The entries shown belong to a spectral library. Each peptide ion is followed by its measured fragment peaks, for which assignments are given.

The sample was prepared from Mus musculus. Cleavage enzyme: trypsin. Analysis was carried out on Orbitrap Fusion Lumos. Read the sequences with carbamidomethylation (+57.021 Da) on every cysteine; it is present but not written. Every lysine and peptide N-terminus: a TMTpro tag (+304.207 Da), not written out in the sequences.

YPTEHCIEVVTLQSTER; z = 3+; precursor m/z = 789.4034
110.0709 81 H immonium
155.0923 8
158.0920 5 y1-NH3
175.1185 25 y1
181.0967 4
183.1125 4 internal VT-H2O
187.1437 6 internal TL-CO
201.1230 7 internal VT
207.0872 4
215.1386 5 internal TL
221.1029 7
230.1699 8
242.1495 4 internal LQ
243.1335 7 internal IE
246.1267 15 internal CI-CO
249.0977 5 internal EH-H2O
267.1085 9 internal EH
269.1241 4
274.1215 6 internal CI
298.0963 8 internal HC
305.2141 15 whole tag
310.1391 4 internal PTE-H2O
328.1504 4 internal PTE
403.1643 10 internal CIE
411.2233 5
437.2138 4
440.2827 22 a1
465.2092 4 internal PTEH
468.2776 95 b1
492.2422 7 y4
502.2323 4 internal CIEV
603.2726 5 y5-NH3
620.2999 9 y5
625.2388 5 internal PTEHC
648.3676 17 b3-H2O
666.3783 23 b3
733.3843 13 y6
751.3940 4
767.4258 18 a4
777.4105 8 b4-H2O
795.4208 100 b4
834.4318 27 y7
904.4849 12 a5
914.4689 9 b5-H2O
932.4794 43 b5
933.4988 36 y8
949.5060 20
1001.5011 31
1032.5685 36 y9
1064.5153 25 a6
1092.5104 32 b6
1114.5850 5
1117.5824 4
1143.5991 10 y10-H2O
1161.6111 43 y10
1177.5996 5 a7
1205.5955 8 b7
1274.6952 39 y11
1334.6367 23 b8
1418.7477 6
1422.7731 16
1433.7076 5 b9
1434.7255 33 y12
1571.7815 5 y13
Reliability: 99%

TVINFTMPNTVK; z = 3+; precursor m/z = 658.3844
110.0711 7
120.0806 46 F immonium
136.0756 20
167.0814 4
175.1188 8
184.1079 5 internal PN-CO
212.1029 21 internal PN
216.0978 4 internal NT
228.1341 6 internal IN
230.1701 17
231.1127 5 internal FT-H2O
249.1233 5 internal FT
295.1402 11 internal PNT-H2O
305.2144 18 whole tag
313.1513 14 internal PNT
323.2251 8
328.1293 4
345.1558 10
388.2880 11
406.2622 27 b1
418.2985 5
422.7640 5 y5-H2O(2+)
450.3173 4
451.3200 100 y1
461.3046 5
477.3358 7 a2
487.3208 8 b2-H2O
505.3306 70 b2
548.3749 5
550.3884 33 y2
590.4199 6 a3
609.3893 4
618.4147 63 b3
644.3942 4
651.4361 25 y3
704.4627 5 a4
732.4576 77 b4
737.5163 5
747.4613 5 y4-H2O
748.4536 4 y4-NH3
765.4787 17 y4
776.4496 5
791.4621 5
844.5196 5 y5-H2O
845.5061 9 y5-NH3
850.4408 5
851.5306 8 a5
862.5313 52 y5
879.5254 23 b5
936.5474 6
962.5616 27 b6-H2O
963.6124 8
980.5736 26 b6
991.5563 12
1038.5074 4
1075.6949 24
1093.6034 5 b7-H2O
1111.6122 5 b7
1175.7650 17
1274.8333 8
1343.8547 15
1360.7723 6
1361.8649 9
1506.9174 5
Reliability: 99%